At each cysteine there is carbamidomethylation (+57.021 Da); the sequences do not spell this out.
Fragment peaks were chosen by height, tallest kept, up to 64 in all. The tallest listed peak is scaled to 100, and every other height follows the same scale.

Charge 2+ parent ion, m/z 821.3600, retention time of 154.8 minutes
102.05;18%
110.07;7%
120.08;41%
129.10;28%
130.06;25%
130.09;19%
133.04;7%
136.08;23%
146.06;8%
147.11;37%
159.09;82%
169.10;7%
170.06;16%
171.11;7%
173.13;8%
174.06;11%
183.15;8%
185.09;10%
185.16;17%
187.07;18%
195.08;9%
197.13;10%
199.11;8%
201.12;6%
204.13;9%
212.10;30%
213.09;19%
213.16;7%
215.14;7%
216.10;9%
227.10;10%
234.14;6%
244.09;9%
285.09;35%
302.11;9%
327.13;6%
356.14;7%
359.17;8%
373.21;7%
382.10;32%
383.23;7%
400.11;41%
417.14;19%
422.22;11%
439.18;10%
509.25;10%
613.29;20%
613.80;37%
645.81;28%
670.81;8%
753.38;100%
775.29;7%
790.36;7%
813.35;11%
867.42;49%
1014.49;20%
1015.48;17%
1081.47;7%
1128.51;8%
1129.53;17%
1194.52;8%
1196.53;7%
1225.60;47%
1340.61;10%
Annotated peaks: F immonium at 120.08, y1-H2O at 129.10, y1-NH3 at 130.09, y1 at 147.11, W immonium at 159.09, int(DP-CO) at 185.09, int(PN) at 212.10, int(DP) at 213.09, y2 at 234.14, b2 at 302.11, int(DPN) at 327.13, b3 at 417.14, y4 at 422.22, y5 at 509.25, y11++ at 613.29, y12++ at 670.81, y7 at 753.38, b6 at 775.29, y8 at 867.42, y9 at 1014.49, y10 at 1128.51, y11 at 1225.60, y12 at 1340.61
Sequences that fit:
* WDDPNFNPFSSTSK (very strong)
Chemical formula: C74H100N18O25
Theoretical neutral mass: 1640.7107 Da
Precursor error: -3.2 ppm
Bonds covered: 10 of 13
Taxon: Homo sapiens
Observed mass: 1640.705 Da
Residues whose order the peaks leave open: W1-D2, P8-F9, S11-T12

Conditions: The analysed material came from Homo sapiens. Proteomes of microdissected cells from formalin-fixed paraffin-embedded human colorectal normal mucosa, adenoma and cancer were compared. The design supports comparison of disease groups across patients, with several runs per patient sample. The sample: material: colorectal tissue, microdissected cells (FFPE); clinical group: normal mucosa. The peptides result from digestion with trypsin. The technique used to fragment the peptides was HCD.